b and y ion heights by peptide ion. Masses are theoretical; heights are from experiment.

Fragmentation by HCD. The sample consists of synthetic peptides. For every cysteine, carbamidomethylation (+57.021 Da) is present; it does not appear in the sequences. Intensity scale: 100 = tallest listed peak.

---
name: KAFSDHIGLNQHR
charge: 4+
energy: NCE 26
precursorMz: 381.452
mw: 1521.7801
mz_array: [156.5926, 175.1190, 277.6433, 312.1779, 325.5141, 334.1854, 343.6665, 362.6961, 419.2381, 428.7192, 434.2398, 440.2365, 441.8899, 450.2301, 465.5690, 487.7676, 542.2827, 549.2667, 554.2794, 588.7971, 686.3256, 724.3849]
intensity_array: [10, 52, 11, 58, 27, 20, 30, 98, 50, 30, 10, 33, 44, 13, 29, 15, 17, 26, 30, 100, 22, 38]
assignment: ["y2(2+)", "y1", "y4(2+)", "y2", "y8(3+)", "y5(2+)", "b6(2+)", "y6(2+)", "y7(2+)", "b8(2+)", "b4", "y3", "y11(3+)", "b12(3+)", "y12(3+)", "y8(2+)", "b10(2+)", "b5", "y4", "y10(2+)", "b6", "y6"]

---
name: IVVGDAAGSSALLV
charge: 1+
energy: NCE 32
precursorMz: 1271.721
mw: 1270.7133
mz_array: [213.1598, 312.2282, 369.2496, 484.2766, 555.3137, 626.3508, 683.3723, 770.4043, 857.4363, 928.4734, 1041.5575]
intensity_array: [100, 24, 13, 56, 84, 93, 42, 33, 21, 44, 21]
assignment: ["b2", "b3", "b4", "b5", "b6", "b7", "b8", "b9", "b10", "b11", "b12"]

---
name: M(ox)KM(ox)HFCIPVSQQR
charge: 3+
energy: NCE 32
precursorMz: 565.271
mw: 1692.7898
mz_array: [175.1190, 303.1775, 354.1538, 357.6983, 434.1692, 490.7112, 518.2681, 539.2375, 560.2319, 617.3365, 707.3004, 714.3893, 827.4734, 867.3310, 980.4151, 987.5040]
intensity_array: [4, 2, 2, 24, 21, 8, 26, 2, 3, 14, 3, 100, 6, 4, 5, 5]
assignment: ["y1", "y2", "b5(2+)", "y6(2+)", "b6(2+)", "b7(2+)", "y4", "b8(2+)", "b4", "y5", "b5", "y6", "y7", "b6", "b7", "y8"]

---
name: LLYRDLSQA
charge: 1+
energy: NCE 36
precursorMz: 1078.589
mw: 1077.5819
mz_array: [218.1135, 227.1754, 390.2387, 546.3398, 661.3668, 689.3577, 774.4509, 852.4210, 861.4828, 989.5414]
intensity_array: [16, 86, 19, 47, 100, 16, 19, 20, 16, 32]
assignment: ["y2", "b2", "b3", "b4", "b5", "y6", "b6", "y7", "b7", "b8"]

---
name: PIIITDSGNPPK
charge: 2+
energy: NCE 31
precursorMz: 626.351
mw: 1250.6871
mz_array: [147.1128, 211.1441, 244.1656, 324.2282, 341.2183, 437.3122, 455.2613, 512.2827, 521.2824, 538.3599, 599.3148, 714.3417, 797.4404, 815.3893, 911.4833, 928.4734, 1041.5575, 1154.6416]
intensity_array: [15, 100, 11, 55, 54, 9, 3, 8, 3, 3, 15, 13, 3, 51, 6, 50, 65, 8]
assignment: ["y1", "b2", "y2", "b3", "y3", "b4", "y4", "y5", "y10(2+)", "b5", "y6", "y7", "b8", "y8", "b9", "y9", "y10", "y11"]

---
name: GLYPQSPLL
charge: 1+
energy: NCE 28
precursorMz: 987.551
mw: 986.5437
mz_array: [245.1860, 334.1761, 342.2387, 429.2708, 431.2289, 557.3293, 559.2875, 646.3195, 654.3821, 817.4454, 856.4564]
intensity_array: [2, 3, 18, 28, 2, 2, 2, 21, 100, 21, 5]
assignment: ["y2", "b3", "y3", "y4", "b4", "y5", "b5", "b6", "y6", "y7", "b8"]

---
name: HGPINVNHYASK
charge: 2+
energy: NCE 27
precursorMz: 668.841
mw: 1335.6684
mz_array: [147.1128, 195.0876, 234.1448, 305.1819, 405.2245, 435.2225, 468.2453, 516.7542, 552.2727, 571.8013, 595.7887, 600.3120, 605.3042, 618.3358, 719.3471, 732.3787, 818.4155, 869.4377, 932.4584, 1032.5010, 1103.5381, 1142.5953, 1199.6167]
intensity_array: [9, 100, 36, 34, 12, 31, 18, 25, 76, 21, 45, 99, 22, 9, 11, 11, 10, 18, 41, 17, 21, 81, 40]
assignment: ["y1", "b2", "y2", "y3", "b4", "b8(2+)", "y4", "b9(2+)", "b10(2+)", "y10(2+)", "b11(2+)", "y11(2+)", "y5", "b6", "y6", "b7", "y7", "b8", "y8", "b9", "b10", "y10", "y11"]

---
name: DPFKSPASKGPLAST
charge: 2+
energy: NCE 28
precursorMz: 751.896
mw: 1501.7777
mz_array: [120.0655, 207.0975, 213.0870, 278.1347, 360.1554, 464.7585, 488.2504, 508.2640, 508.2746, 545.2930, 572.3220, 575.2824, 613.3324, 645.8563, 648.8510, 672.3351, 673.3879, 692.3670, 694.3826, 760.4199, 830.4043, 831.4570, 928.5098, 958.4993, 1015.5419, 1143.6368, 1225.6576, 1290.7052]
intensity_array: [1, 2, 12, 1, 20, 1, 22, 1, 1, 8, 15, 30, 9, 10, 21, 1, 4, 15, 100, 5, 3, 2, 52, 4, 50, 9, 1, 2]
assignment: ["y1", "y2", "b2", "y3", "b3", "y10(2+)", "b4", "b10(2+)", "y11(2+)", "y6", "y12(2+)", "b5", "b12(2+)", "y13(2+)", "b13(2+)", "b6", "y7", "b14(2+)", "y14(2+)", "y8", "b8", "y9", "y10", "b9", "y11", "y12", "b12", "y13"]

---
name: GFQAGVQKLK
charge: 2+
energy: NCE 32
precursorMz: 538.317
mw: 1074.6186
mz_array: [147.1128, 205.0972, 260.1969, 308.2130, 333.1557, 336.7238, 372.2423, 388.2918, 404.1928, 408.7218, 436.2716, 461.2143, 516.3504, 560.2827, 615.4188, 672.4403, 688.3413, 743.4774, 816.4363, 871.5359, 929.5203]
intensity_array: [26, 37, 12, 1, 44, 2, 2, 15, 9, 1, 24, 4, 15, 5, 9, 75, 2, 100, 2, 25, 9]
assignment: ["y1", "b2", "y2", "y5(2+)", "b3", "y6(2+)", "y7(2+)", "y3", "b4", "b8(2+)", "y8(2+)", "b5", "y4", "b6", "y5", "y6", "b7", "y7", "b8", "y8", "b9"]

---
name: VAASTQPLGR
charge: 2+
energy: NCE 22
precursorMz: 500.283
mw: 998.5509
mz_array: [171.1128, 175.1190, 232.1404, 242.1499, 285.6715, 329.1819, 336.1954, 345.2245, 379.7114, 415.2299, 430.2296, 442.2773, 450.7485, 558.2882, 570.3358, 655.3409, 671.3835, 758.4155, 768.4250, 825.4465, 829.4526, 900.4897]
intensity_array: [100, 2, 12, 41, 1, 17, 6, 2, 4, 43, 7, 100, 20, 24, 33, 1, 35, 54, 3, 1, 95, 18]
assignment: ["b2", "y1", "y2", "b3", "y5(2+)", "b4", "y6(2+)", "y3", "y7(2+)", "y8(2+)", "b5", "y4", "y9(2+)", "b6", "y5", "b7", "y6", "y7", "b8", "b9", "y8", "y9"]

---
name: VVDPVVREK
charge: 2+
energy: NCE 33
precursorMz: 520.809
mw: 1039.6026
mz_array: [147.1128, 199.1441, 314.1711, 364.2267, 421.7402, 432.2565, 471.2744, 531.3250, 630.3933, 727.4461, 842.4730, 894.5043, 941.5414]
intensity_array: [10, 20, 16, 47, 17, 5, 3, 12, 9, 100, 52, 2, 6]
assignment: ["y1", "b2", "b3", "y6(2+)", "y7(2+)", "y3", "y8(2+)", "y4", "y5", "y6", "y7", "b8", "y8"]

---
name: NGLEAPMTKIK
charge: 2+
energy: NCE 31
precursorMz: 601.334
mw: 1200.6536
mz_array: [147.1128, 172.0717, 260.1969, 285.1557, 359.2200, 388.2918, 394.7386, 414.1983, 459.2599, 485.2354, 489.3395, 515.8019, 544.3126, 717.4327, 788.4698, 917.5125, 1030.5966]
intensity_array: [37, 54, 9, 65, 3, 8, 5, 17, 2, 3, 4, 10, 14, 91, 66, 100, 8]
assignment: ["y1", "b2", "y2", "b3", "y6(2+)", "y3", "y7(2+)", "b4", "y8(2+)", "b5", "y4", "y9(2+)", "y10(2+)", "y6", "y7", "y8", "y9"]